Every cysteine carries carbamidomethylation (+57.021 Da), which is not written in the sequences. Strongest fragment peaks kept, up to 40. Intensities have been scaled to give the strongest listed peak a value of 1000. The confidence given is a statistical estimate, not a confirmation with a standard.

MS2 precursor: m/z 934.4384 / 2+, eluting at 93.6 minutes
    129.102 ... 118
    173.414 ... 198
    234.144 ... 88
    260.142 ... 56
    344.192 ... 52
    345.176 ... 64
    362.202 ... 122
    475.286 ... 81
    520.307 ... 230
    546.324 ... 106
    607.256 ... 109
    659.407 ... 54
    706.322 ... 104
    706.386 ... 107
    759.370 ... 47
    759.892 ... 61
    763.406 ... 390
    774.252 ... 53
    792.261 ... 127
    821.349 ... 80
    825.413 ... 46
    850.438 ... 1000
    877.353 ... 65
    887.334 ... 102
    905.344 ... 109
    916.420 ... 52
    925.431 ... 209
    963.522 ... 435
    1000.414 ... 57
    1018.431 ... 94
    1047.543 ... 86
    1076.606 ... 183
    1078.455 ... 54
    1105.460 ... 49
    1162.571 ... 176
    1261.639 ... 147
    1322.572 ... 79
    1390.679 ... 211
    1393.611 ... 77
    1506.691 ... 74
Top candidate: MSMKEVDEQM(+15.99)LS(-18.01)VQSK (confidence 0.80)
Observed mass: 1866.862 Da
Marked peaks:
    129.102 ... 118 = y1-H2O
    173.414 ... 198 = unknown
    234.144 ... 88 = y2
    260.142 ... 56 = unknown
    344.192 ... 52 = y3-H2O
    345.176 ... 64 = y3-NH3
    362.202 ... 122 = y3
    475.286 ... 81 = unknown
    520.307 ... 230 = unknown
    546.324 ... 106 = unknown
    607.256 ... 109 = b5
    659.407 ... 54 = unknown
    706.322 ... 104 = b6
    706.386 ... 107 = unknown
    759.370 ... 47 = unknown
    759.892 ... 61 = y13²⁺
    763.406 ... 390 = unknown
    774.252 ... 53 = unknown
    792.261 ... 127 = unknown
    821.349 ... 80 = b7
    825.413 ... 46 = y14²⁺
    850.438 ... 1000 = unknown
    877.353 ... 65 = unknown
    887.334 ... 102 = unknown
    905.344 ... 109 = unknown
    916.420 ... 52 = unknown
    925.431 ... 209 = precursor-H2O²⁺
    963.522 ... 435 = unknown
    1000.414 ... 57 = unknown
    1018.431 ... 94 = unknown
    1047.543 ... 86 = unknown
    1076.606 ... 183 = unknown
    1078.455 ... 54 = b9
    1105.460 ... 49 = unknown
    1162.571 ... 176 = unknown
    1261.639 ... 147 = unknown
    1322.572 ... 79 = unknown
    1390.679 ... 211 = y12
    1393.611 ... 77 = unknown
    1506.691 ... 74 = b13

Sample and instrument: Sample organism: Homo sapiens. The sample was digested using trypsin. Tandem mass spectra were obtained on Orbitrap Fusion by means of HCD fragmentation.